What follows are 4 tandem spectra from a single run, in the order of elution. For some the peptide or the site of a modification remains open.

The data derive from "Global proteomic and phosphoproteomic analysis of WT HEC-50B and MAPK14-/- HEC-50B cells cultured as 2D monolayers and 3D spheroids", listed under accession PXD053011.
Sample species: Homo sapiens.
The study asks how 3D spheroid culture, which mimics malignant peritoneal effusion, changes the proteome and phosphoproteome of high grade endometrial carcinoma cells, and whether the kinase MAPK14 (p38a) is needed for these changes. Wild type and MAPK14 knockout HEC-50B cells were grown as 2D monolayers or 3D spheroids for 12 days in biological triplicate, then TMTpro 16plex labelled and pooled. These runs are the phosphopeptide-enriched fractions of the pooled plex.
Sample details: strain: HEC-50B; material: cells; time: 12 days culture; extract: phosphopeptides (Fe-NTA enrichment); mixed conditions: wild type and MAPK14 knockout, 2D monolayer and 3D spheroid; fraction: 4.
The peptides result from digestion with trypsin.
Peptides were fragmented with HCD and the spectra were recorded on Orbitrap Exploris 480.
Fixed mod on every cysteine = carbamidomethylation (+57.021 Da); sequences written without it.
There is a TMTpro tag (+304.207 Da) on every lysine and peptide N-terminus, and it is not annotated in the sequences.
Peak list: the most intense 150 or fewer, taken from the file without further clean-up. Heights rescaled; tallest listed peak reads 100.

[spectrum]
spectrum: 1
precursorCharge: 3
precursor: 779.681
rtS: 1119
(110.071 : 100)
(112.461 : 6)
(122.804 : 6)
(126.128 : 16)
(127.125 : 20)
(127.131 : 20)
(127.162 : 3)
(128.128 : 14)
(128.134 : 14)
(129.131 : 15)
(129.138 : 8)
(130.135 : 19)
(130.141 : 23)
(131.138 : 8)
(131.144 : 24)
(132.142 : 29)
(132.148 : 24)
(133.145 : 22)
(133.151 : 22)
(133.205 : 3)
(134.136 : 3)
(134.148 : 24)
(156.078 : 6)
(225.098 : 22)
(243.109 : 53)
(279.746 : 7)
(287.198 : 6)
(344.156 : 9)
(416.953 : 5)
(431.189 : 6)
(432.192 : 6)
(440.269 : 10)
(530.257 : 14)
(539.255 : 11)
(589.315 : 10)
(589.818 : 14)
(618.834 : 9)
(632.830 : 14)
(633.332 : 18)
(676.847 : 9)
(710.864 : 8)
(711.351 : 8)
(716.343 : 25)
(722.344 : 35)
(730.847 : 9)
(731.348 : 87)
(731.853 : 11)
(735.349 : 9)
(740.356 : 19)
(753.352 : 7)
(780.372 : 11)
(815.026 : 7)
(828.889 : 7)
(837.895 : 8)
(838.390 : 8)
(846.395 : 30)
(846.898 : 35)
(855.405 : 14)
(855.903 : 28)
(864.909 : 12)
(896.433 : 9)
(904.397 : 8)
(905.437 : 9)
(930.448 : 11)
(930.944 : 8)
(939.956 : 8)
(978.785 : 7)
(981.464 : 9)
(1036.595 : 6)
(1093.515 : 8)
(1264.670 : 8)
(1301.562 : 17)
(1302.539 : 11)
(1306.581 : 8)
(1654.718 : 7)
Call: RAQTTNSNSSS(+79.97)SSDVSTHS, probability 0.40; RAQTTNSNSS(+79.97)SSSDVSTHS, probability 0.35; RAQTTNSNSSSS(+79.97)SDVSTHS, probability 0.10; RAQTTNSNSSSSS(+79.97)DVSTHS, probability 0.05
Same sequence; the site is what is uncertain.
Observed mass: 2336.021 Da
Peaks accounted for under the best match: imm(H) 110.071, y_2 243.109, tag reporter 132.142, b_14-H3PO4(2+) M+1 855.903, tag reporter 132.148, tag reporter 131.144, tag reporter 134.148, tag reporter 130.141, tag reporter 133.151, tag reporter 133.145, y_2-H2O 225.098, tag reporter 127.125, tag reporter 127.131, tag reporter 130.135, b_9(2+) M+1 633.332, tag reporter 126.128, tag reporter 129.131, tag reporter 128.134, y_5 530.257, b_9(2+) 632.830, b_14-H3PO4(2+) 855.405, b_8(2+) M+1 589.818, tag reporter 128.128, b_8(2+) 589.315, y_3 344.156, b_14(2+) 904.397, b_9 1264.670, tag reporter 131.138, b_11-H3PO4(2+) 710.864, tag reporter 129.138, y_4 431.189

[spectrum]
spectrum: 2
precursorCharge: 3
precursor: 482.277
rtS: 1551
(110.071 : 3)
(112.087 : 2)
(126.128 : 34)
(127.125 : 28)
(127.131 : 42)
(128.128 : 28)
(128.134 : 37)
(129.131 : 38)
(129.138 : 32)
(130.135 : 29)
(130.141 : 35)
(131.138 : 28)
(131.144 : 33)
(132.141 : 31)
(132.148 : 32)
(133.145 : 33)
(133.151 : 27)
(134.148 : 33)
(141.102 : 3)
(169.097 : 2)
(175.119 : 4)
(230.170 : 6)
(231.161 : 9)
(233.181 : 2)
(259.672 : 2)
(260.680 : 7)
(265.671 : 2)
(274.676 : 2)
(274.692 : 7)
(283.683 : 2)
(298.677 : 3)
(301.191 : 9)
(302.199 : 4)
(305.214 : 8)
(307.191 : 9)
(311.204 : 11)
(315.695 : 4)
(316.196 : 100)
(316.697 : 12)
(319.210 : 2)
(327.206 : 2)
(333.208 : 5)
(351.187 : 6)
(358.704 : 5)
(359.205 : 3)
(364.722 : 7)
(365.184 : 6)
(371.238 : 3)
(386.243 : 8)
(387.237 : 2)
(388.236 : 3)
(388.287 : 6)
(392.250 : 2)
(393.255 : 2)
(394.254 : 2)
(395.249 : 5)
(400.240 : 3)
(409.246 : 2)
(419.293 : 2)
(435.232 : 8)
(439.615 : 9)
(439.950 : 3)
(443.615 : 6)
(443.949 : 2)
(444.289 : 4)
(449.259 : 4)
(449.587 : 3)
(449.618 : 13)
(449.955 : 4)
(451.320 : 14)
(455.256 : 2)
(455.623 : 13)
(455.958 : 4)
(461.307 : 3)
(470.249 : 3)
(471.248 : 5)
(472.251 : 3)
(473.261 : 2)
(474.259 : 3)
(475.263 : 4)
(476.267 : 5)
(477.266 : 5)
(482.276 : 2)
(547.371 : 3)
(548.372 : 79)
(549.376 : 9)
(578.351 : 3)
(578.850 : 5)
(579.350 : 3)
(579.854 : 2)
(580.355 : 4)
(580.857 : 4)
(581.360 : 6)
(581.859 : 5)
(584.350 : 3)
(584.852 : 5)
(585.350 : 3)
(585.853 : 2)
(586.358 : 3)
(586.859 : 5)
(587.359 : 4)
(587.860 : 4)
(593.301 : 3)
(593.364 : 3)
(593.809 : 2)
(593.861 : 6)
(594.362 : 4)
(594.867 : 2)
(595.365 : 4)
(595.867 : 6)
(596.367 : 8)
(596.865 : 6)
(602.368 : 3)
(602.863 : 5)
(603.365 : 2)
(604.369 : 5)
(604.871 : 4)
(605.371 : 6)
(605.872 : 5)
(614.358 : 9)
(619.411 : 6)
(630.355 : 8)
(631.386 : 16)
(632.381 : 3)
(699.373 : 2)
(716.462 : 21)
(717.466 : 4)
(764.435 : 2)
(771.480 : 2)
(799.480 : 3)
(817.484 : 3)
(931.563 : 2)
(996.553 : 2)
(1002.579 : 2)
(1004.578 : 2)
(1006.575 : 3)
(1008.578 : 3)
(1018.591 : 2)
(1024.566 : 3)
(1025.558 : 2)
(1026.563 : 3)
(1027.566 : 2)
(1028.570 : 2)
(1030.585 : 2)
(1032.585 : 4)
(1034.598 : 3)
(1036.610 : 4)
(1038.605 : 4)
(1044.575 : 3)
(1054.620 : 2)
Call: RST(+79.97)PAPK, probability 0.80; RS(+79.97)TPAPK, probability 0.20
Same sequence; the site is what is uncertain.
Observed mass: 1443.809 Da
Peaks accounted for under the best match: b_3-H3PO4(2+) 316.196, y_2 548.372, tag reporter 127.131, tag reporter 129.131, tag reporter 128.134, tag reporter 130.141, tag reporter 126.128, tag reporter 131.144, tag reporter 133.145, tag reporter 134.148, tag reporter 132.148, tag reporter 129.138, tag reporter 132.141, tag reporter 130.135, tag reporter 128.128, tag reporter 131.138, tag reporter 127.125, tag reporter 133.151, y_4 716.462, b_3-H3PO4 631.386, y_1 451.320, prec-H3PO4(3+) 449.618, b_3-H3PO4(2+) M+1 316.697, b_1(2+) 231.161, y_2 M+1 549.376, cleaved tag 305.214, b_4-H3PO4(2+) 364.722, y_2(2+) 274.692, y_3 619.411, b_3(2+) 365.184, prec-H3PO4(3+) M+1 449.955, y_4 M+1 717.466, PA-CO internal 141.102, b_5-H3PO4(2+) 400.240, b_5-H3PO4 799.480, prec(3+) 482.276, PA internal 169.097, b_2-H2O(2+) 265.671, imm(R-NH3) 112.087, b_2(2+) 274.676

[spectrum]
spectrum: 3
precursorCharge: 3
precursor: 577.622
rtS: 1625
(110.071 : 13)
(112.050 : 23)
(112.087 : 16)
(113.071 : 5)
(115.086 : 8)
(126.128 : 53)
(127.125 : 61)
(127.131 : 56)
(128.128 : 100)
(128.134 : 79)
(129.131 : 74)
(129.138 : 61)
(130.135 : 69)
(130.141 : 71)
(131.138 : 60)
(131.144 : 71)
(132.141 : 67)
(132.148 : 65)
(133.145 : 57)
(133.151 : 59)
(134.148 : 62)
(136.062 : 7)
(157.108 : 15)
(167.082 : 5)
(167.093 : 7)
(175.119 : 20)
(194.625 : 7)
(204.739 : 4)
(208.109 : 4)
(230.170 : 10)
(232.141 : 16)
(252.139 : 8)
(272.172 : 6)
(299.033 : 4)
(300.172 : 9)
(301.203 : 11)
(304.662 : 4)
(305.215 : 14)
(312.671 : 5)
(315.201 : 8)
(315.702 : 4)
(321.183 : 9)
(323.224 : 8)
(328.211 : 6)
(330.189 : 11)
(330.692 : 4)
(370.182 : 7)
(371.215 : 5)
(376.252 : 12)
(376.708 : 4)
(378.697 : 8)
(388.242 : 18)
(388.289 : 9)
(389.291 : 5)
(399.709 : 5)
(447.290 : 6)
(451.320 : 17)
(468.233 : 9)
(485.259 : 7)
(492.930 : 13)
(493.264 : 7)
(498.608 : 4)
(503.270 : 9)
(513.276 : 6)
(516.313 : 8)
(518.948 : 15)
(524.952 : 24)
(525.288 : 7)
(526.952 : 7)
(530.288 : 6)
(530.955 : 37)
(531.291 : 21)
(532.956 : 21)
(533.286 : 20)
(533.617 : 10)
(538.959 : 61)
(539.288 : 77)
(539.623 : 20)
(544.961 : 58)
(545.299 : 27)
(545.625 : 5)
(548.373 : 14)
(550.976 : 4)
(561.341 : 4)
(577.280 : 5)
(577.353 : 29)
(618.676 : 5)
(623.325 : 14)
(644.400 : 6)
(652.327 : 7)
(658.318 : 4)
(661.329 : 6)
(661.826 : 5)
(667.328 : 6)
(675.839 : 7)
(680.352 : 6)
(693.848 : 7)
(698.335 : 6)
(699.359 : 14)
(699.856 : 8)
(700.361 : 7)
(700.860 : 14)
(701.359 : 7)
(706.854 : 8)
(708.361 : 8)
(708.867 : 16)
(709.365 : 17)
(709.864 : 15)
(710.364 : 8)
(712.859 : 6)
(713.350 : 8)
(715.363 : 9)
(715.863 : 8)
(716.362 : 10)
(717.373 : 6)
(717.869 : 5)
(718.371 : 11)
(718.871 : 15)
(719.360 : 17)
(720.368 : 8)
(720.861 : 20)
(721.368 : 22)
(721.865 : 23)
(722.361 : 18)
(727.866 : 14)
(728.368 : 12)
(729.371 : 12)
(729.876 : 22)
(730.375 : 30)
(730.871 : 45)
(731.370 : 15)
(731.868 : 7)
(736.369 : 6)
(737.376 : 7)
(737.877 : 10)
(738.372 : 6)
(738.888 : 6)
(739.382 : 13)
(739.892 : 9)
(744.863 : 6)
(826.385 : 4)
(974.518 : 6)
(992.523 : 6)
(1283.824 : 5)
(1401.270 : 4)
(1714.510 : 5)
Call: AAS(+79.97)LTEDRDRGR, probability 0.90; AASLT(+79.97)EDRDRGR, probability 0.10
Same sequence; the site is what is uncertain.
Observed mass: 1729.844 Da
Peaks accounted for under the best match: tag reporter 128.128, tag reporter 128.134, tag reporter 129.131, tag reporter 131.144, tag reporter 130.141, tag reporter 130.135, tag reporter 132.141, tag reporter 132.148, tag reporter 134.148, tag reporter 127.125, tag reporter 129.138, tag reporter 131.138, tag reporter 133.151, prec-H3PO4(3+) 544.961, tag reporter 133.145, tag reporter 127.131, tag reporter 126.128, prec-H3PO4(3+) M+1 545.299, y_1 175.119, y_3 388.242, b_4-H2O 709.365, y_2 232.141, imm(R-NH3) 112.087, y_1-H2O 157.108, b_9-H3PO4(2+) 623.325, cleaved tag 305.215, b_1 376.252, y_5(2+) 330.189, y_4 503.270, y_5-H2O(2+) 321.183, y_6-H2O(2+) 378.697, b_3-H3PO4 516.313, b_4-H2O M+1 710.364, y_4(2+) 252.139, y_3(2+) 194.625, y_4-H2O 485.259, b_7-H3PO4 974.518, b_2 447.290, y_3-NH3 371.215, y_5(2+) M+1 330.692

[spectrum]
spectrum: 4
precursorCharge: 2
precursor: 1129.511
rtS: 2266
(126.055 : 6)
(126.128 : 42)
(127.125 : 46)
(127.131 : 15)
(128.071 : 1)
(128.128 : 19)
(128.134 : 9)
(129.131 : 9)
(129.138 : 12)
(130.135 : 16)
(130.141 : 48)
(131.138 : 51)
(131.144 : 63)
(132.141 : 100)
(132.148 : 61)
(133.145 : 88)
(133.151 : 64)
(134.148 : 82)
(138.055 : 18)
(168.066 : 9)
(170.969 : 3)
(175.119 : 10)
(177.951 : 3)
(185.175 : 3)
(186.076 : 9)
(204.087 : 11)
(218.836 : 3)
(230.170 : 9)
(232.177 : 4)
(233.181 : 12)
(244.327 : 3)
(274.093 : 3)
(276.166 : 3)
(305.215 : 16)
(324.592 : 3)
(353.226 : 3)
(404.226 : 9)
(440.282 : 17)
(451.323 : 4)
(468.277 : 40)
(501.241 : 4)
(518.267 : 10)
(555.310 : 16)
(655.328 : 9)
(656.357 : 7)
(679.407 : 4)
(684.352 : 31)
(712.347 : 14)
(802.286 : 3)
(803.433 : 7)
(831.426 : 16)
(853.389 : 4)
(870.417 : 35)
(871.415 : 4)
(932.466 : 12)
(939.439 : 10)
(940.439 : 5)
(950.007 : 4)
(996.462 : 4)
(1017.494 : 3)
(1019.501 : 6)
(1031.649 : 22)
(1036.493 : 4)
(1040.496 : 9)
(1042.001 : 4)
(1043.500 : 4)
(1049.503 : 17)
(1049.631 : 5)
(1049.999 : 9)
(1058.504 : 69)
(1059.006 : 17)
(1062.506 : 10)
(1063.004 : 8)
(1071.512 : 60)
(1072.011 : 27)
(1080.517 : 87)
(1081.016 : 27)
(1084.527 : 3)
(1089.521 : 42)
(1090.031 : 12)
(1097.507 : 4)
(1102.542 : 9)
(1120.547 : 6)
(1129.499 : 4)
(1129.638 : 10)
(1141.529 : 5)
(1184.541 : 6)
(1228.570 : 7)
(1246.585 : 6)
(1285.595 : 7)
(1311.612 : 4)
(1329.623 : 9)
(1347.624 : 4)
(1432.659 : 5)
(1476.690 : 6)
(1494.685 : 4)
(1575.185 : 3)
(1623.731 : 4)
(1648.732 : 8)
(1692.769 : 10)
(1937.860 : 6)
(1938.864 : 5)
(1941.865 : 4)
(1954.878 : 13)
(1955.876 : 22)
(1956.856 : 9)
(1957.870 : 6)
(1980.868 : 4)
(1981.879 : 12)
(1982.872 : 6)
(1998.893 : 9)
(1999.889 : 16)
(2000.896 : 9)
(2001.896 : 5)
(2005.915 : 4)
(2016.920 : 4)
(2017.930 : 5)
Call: YSEFTSTTS(+79.97)GTGHNQTR, probability 0.98
Observed mass: 2257.007 Da
Peaks accounted for: tag reporter 132.141, tag reporter 133.145, prec-H3PO4(2+) 1080.517, tag reporter 134.148, tag reporter 133.151, tag reporter 131.144, tag reporter 132.148, tag reporter 131.138, tag reporter 130.141, tag reporter 127.125, tag reporter 126.128, b_1 468.277, y_8 870.417, b_3 684.352, prec-H3PO4(2+) M+1 1081.016, tag reporter 128.128, a_1 440.282, b_4 831.426, cleaved tag 305.215, tag reporter 130.135, b_2 555.310, tag reporter 127.131, y_6 712.347, tag reporter 129.138, b_5 932.466, y_16-H3PO4 1692.769, y_1 175.119, y_4 518.267, y_9-H3PO4 939.439, tag reporter 129.131, y_13-H3PO4 1329.623, b_7-H2O 1102.542, y_3 404.226, tag reporter 128.134, y_5 655.328, y_12-H3PO4 1228.570, a_3 656.357, b_7 1120.547, b_6 1019.501, y_14-H3PO4 1476.690, y_9-H3PO4 M+1 940.439, y_11-H3PO4 1141.529, y_8-NH3 853.389, prec(2+) 1129.499, y_8 M+1 871.415, y_4-NH3 501.241, y_2 276.166